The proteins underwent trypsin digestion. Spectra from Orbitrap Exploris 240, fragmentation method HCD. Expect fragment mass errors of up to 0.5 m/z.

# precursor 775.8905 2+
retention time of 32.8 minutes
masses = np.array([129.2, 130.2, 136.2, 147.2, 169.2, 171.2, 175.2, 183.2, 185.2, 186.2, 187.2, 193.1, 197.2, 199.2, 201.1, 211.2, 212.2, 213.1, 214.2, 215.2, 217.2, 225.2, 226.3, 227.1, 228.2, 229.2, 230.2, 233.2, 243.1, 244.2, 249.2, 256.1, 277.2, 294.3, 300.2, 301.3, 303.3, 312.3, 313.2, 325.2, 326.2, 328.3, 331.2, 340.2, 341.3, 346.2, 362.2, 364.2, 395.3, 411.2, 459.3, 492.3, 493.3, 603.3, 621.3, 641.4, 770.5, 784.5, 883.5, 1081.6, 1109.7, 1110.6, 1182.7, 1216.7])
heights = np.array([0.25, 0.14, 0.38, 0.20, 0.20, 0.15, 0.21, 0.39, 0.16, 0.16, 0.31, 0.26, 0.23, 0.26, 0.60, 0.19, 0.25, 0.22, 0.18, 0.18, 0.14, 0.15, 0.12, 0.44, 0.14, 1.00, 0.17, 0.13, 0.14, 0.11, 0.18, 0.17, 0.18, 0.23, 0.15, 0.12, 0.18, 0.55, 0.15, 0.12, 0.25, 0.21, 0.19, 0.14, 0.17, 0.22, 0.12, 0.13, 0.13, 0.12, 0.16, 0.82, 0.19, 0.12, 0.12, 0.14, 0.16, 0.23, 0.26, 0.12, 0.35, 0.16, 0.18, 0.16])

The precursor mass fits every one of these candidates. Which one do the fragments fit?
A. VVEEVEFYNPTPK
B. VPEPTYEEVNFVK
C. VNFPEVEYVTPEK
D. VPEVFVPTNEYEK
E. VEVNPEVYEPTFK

VEVNPEVYEPTFK, choice E. Match counts for b and y ions: 5 for A, 3 for B, 2 for C, 3 for D and 10 for E.

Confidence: 99%
Annotation: 147.2 (y1), 294.3 (y2), 395.3 (y3), 492.3 (y4), 621.3 (y5), 784.5 (y6), 883.5 (y7), 1109.7 (y9), 229.2 (b2), 328.3 (b3), 129.2 (y1-H2O), 277.2 (y2-NH3), 211.2 (b2-H2O), 201.1 (a2), 300.2 (a3), 603.3 (y5-H2O or y10-H2O^2+), 136.2 (imm Y), 493.3 (y4 13C), 1110.6 (y9 13C)